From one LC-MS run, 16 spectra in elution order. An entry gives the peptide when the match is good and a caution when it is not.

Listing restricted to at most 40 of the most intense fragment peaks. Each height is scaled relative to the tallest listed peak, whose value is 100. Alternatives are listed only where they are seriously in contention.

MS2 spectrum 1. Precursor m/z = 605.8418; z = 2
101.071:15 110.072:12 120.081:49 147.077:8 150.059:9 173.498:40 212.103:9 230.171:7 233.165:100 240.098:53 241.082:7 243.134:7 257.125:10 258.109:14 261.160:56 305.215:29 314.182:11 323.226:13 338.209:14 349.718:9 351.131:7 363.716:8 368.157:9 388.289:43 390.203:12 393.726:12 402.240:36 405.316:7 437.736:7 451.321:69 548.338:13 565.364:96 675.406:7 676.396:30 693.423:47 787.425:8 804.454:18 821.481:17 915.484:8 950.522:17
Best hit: not identified

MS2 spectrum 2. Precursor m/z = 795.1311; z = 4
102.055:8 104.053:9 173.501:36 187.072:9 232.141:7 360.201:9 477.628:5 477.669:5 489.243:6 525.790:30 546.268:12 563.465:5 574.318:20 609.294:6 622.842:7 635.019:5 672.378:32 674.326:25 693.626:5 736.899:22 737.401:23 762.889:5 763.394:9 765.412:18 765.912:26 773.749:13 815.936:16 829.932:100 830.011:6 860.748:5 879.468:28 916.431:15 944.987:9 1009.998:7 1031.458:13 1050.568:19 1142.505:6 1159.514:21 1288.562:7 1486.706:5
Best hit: unassigned

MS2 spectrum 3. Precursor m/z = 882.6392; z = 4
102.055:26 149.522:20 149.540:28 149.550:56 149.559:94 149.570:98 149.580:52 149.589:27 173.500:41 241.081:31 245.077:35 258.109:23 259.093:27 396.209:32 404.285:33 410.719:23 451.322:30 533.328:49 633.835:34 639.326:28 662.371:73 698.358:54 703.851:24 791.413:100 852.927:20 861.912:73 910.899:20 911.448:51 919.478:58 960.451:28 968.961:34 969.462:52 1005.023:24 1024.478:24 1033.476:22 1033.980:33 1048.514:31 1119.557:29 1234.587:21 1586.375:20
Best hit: unidentified

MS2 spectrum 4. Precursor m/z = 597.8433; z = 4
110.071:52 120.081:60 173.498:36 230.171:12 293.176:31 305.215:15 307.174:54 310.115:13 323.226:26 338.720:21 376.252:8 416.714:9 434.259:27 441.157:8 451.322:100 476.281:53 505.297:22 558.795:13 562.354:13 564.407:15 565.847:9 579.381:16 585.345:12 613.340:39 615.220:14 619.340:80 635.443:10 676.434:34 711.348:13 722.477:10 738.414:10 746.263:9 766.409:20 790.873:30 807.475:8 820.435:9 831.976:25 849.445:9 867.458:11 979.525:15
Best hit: unknown

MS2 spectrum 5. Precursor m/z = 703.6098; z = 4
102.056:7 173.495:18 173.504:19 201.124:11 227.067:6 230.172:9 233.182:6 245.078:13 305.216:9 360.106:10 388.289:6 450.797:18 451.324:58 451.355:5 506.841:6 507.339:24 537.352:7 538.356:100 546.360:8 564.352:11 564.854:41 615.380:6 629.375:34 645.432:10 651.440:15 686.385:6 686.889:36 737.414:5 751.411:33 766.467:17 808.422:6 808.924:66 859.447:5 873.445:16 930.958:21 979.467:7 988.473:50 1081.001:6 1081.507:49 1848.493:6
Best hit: (ac)-M(ox)SANK(tmtpro)GWWVPPEGEDNLSK(tmtpro) (favoured, 70%)
Peak assignments: imm(E) (102.056) | cleaved tag (305.216) | y1 (451.324) | y2 (538.356) | y3 (651.440) | b11^2+ (808.924) | b12^2+ (873.445) | b16^2+ (1081.001)

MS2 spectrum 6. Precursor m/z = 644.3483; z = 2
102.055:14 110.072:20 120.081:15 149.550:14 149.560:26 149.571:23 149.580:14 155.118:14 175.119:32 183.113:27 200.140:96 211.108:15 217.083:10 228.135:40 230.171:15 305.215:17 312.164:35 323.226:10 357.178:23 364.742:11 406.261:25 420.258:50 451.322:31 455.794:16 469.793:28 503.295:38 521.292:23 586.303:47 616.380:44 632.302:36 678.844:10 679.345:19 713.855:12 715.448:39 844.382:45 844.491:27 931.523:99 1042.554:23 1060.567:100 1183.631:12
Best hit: unassigned

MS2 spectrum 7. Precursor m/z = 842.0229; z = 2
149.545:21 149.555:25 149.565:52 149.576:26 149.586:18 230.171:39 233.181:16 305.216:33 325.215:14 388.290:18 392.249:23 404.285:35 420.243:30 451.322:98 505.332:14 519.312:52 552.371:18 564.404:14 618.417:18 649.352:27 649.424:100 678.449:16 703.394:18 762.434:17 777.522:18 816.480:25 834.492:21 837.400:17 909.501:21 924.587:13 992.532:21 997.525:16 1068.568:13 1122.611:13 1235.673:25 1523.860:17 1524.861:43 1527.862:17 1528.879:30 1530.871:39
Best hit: (tmtpro)-VSELTERLK(tmtpro) (uncertain, 60%)
Peak assignments: cleaved tag (305.216) | b1 (404.285) | y1 (451.322) | y2 (564.404) | b5-H2O (816.480) | b5 (834.492)

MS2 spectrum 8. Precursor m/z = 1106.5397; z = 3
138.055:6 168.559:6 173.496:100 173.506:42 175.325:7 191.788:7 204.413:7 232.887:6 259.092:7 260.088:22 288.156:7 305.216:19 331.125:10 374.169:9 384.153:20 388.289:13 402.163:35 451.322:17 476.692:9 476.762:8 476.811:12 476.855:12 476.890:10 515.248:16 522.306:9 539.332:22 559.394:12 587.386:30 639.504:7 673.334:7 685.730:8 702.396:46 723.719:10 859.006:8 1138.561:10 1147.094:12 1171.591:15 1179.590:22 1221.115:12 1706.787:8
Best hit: no reliable match

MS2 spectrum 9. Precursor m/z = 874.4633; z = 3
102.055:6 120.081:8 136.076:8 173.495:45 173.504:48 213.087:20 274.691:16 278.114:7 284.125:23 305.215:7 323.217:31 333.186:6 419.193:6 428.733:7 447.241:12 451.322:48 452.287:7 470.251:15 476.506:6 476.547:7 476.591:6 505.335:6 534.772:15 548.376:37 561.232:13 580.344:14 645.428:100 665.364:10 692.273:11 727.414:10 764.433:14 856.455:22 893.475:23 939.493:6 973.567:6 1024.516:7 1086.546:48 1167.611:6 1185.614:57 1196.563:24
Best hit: (tmtpro)-FQFETEVPDAYNMVPPK(tmtpro) picked at isotope +1 (probable, 90%)
Peak assignments: imm(E) (102.055) | imm(F) (120.081) | imm(Y) (136.076) | internal PD (213.087) | y2^2+ (274.691) | internal YN (278.114) | internal PDA (284.125) | cleaved tag (305.215) | y3^2+ (323.217) | y1 (451.322) | b1 (452.287) | y2 (548.376) | internal PDAYN (561.232) | b2 (580.344) | y3 (645.428) | internal PDAYNM (692.273) | b3 (727.414) | b4 (856.455) | b5-H2O (939.493) | b6 (1086.546) | b7-H2O (1167.611) | b7 (1185.614)

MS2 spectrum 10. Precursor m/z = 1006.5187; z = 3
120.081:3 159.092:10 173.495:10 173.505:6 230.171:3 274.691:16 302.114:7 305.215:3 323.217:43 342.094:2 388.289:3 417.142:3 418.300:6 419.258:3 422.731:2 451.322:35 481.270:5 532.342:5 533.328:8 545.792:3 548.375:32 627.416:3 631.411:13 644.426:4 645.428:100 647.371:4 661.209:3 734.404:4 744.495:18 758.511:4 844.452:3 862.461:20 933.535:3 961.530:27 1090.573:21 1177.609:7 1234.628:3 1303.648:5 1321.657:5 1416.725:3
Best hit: not identified

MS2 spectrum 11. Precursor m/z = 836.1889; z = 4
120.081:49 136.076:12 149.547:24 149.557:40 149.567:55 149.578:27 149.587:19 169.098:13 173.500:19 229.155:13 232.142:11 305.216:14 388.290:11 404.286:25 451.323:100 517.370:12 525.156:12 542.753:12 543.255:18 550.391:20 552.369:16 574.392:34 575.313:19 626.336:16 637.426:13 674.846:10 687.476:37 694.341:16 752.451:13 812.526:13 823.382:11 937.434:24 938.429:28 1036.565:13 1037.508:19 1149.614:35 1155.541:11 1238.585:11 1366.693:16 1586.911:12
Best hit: unassigned

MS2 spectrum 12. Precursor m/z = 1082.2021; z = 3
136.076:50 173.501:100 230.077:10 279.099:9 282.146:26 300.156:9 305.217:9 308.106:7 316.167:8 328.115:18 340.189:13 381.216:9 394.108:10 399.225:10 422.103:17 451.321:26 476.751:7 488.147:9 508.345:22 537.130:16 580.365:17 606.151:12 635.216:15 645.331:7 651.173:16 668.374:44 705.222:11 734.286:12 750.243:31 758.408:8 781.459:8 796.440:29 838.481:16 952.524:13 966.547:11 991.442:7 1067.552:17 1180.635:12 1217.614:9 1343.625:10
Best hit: no reliable match

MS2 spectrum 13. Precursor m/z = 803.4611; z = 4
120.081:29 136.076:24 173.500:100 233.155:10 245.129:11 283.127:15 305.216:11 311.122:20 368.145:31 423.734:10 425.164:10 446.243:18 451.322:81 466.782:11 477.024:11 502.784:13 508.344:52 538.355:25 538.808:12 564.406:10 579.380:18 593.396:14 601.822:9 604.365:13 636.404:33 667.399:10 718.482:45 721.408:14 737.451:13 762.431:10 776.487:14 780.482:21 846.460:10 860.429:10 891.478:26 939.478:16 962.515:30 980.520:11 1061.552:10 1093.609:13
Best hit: no reliable match

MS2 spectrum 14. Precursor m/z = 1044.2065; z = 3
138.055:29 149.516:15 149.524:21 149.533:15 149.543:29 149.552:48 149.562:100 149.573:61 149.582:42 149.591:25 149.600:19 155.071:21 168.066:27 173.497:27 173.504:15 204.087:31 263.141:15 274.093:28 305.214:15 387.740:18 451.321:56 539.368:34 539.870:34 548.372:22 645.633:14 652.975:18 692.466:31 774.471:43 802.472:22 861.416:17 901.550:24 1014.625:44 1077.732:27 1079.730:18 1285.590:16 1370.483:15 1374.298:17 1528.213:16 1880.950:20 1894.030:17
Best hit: not identified

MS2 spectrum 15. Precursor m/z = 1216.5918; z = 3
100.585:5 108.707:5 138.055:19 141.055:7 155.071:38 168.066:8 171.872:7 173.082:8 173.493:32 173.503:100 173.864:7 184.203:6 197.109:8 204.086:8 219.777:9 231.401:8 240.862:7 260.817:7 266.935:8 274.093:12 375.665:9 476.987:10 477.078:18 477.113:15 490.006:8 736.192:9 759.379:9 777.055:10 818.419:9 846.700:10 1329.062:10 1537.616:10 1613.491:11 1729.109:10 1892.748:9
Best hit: unknown

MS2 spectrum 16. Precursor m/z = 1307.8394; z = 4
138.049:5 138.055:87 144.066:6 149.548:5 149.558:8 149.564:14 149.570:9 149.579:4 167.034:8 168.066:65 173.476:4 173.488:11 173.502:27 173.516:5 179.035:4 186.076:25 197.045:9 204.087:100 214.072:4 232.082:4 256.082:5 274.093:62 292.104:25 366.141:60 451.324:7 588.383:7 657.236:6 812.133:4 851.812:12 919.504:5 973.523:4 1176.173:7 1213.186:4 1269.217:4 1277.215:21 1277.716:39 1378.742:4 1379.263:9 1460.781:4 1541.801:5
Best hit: unidentified

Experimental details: The sample material stems from Mus musculus. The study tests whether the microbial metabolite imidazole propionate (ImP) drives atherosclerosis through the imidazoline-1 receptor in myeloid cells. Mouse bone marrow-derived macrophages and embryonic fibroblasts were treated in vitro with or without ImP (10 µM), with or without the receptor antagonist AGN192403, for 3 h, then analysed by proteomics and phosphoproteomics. Protease for the digest: trypsin. MS2 spectra: HCD, acquired on Orbitrap Fusion.